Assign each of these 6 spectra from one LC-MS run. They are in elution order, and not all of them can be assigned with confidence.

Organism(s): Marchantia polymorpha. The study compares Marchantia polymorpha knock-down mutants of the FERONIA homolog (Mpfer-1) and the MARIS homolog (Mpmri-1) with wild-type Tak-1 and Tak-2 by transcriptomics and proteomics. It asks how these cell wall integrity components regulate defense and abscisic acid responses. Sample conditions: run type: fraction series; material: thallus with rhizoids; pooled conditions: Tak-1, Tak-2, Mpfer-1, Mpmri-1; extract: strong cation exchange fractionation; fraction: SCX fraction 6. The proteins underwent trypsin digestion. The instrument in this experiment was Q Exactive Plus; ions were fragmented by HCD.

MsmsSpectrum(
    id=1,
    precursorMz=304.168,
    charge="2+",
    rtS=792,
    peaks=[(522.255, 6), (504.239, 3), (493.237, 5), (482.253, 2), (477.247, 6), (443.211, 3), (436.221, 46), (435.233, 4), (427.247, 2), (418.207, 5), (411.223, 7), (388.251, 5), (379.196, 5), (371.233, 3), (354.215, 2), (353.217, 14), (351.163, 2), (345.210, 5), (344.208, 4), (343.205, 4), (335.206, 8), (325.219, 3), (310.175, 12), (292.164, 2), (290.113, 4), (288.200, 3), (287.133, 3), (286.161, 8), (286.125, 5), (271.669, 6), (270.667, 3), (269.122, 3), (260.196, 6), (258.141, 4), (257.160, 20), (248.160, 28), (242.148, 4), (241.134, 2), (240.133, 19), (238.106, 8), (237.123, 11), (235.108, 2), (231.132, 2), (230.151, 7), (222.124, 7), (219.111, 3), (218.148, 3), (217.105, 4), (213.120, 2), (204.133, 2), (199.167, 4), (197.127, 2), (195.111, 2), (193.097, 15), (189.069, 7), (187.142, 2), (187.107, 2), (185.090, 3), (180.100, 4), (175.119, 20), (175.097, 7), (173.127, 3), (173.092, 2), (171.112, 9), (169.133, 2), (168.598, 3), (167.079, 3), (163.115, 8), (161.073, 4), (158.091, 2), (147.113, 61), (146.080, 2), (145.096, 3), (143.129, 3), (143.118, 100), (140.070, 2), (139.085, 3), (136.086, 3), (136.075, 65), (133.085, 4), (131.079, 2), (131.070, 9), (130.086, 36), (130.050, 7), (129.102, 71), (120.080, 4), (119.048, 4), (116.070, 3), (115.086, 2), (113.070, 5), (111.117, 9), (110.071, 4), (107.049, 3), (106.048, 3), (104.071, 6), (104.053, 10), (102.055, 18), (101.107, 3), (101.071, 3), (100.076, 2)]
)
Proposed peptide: no confident match

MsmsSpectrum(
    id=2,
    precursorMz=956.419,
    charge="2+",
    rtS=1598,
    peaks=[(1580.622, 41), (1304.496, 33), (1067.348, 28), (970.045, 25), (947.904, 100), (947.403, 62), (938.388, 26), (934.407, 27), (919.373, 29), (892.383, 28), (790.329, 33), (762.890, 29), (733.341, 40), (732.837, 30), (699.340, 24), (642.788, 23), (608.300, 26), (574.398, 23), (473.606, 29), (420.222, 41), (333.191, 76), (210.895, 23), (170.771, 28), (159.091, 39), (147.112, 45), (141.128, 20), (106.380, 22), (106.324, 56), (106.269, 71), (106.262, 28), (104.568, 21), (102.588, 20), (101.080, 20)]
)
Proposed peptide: TSSGDRADEQQESTSWK [0.90]
Fragment ions: [(947.904, "precursor-NH3^2"), (333.191, "y_2"), (947.403, "precursor-H2O^2"), (147.112, "y_1"), (420.222, "y_3"), (733.341, "y_12^2 isotope"), (159.091, "imm. W"), (790.329, "b_8"), (732.837, "y_12^2"), (919.373, "b_9"), (608.300, "y_5")]

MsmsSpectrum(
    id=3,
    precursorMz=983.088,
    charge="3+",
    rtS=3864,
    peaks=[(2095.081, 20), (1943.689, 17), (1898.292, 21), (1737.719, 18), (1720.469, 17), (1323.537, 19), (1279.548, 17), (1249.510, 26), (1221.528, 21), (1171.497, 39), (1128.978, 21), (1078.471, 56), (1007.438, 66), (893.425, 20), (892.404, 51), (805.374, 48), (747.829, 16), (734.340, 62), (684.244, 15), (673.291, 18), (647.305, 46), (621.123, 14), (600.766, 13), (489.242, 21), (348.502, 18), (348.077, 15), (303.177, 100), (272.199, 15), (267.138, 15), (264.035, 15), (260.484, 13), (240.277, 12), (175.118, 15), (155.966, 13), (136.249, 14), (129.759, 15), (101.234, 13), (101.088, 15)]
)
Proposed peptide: no confident match

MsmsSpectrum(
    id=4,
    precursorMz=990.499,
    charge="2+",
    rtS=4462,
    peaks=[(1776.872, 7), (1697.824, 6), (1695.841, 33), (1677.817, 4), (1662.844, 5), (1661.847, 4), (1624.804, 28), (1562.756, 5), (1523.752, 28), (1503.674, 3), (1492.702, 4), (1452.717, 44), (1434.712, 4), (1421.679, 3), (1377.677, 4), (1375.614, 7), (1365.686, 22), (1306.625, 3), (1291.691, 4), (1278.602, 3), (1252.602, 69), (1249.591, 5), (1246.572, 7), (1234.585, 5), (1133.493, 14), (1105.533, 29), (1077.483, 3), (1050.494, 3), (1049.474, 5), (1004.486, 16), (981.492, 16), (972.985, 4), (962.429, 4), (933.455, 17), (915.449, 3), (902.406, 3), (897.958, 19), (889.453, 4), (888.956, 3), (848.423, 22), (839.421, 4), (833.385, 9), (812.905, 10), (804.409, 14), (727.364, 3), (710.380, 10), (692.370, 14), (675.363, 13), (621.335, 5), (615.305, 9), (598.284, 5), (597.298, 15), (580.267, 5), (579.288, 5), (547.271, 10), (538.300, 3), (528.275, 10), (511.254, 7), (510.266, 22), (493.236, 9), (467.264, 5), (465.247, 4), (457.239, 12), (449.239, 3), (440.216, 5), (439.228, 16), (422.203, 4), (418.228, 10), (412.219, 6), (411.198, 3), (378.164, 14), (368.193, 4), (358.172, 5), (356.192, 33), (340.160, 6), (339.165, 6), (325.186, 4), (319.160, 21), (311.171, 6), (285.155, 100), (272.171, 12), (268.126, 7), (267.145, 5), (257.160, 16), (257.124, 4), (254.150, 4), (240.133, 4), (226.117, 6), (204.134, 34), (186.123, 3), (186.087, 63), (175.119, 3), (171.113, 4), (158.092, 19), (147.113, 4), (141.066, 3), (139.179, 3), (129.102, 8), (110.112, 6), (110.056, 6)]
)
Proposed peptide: not identified

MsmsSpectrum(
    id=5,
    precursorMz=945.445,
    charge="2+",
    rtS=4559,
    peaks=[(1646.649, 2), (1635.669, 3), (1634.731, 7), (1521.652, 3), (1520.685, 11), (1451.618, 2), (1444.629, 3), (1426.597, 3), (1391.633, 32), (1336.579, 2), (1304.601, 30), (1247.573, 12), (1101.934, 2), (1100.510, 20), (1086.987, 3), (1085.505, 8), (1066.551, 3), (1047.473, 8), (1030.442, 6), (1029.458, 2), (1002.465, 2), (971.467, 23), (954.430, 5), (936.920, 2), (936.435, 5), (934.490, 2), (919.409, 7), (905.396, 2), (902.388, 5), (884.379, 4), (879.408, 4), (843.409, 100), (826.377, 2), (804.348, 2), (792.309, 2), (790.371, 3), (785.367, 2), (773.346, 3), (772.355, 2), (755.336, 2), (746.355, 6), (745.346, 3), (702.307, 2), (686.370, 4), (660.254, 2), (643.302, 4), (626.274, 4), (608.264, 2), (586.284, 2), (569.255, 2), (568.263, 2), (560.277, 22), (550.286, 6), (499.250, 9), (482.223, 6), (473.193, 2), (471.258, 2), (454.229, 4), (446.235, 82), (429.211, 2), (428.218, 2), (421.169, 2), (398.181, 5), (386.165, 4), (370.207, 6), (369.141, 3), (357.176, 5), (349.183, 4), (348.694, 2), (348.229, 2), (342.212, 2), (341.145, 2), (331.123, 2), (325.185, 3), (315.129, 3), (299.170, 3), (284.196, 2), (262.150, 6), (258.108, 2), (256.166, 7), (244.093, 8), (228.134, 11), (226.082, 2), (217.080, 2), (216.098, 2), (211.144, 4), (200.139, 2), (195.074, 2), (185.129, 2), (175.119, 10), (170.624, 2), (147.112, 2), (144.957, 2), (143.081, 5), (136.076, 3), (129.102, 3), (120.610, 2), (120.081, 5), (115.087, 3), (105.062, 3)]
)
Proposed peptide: unidentified

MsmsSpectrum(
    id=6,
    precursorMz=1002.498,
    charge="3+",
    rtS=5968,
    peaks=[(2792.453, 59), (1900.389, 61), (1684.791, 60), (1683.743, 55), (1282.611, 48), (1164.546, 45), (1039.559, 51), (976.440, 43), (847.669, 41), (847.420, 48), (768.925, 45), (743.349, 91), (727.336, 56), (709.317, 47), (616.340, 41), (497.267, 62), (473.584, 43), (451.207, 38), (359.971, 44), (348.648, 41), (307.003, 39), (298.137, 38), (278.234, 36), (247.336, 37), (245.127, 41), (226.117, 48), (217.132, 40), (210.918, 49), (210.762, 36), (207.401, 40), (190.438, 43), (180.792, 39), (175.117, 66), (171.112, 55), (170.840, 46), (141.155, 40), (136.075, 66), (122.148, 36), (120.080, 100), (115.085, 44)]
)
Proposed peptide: unknown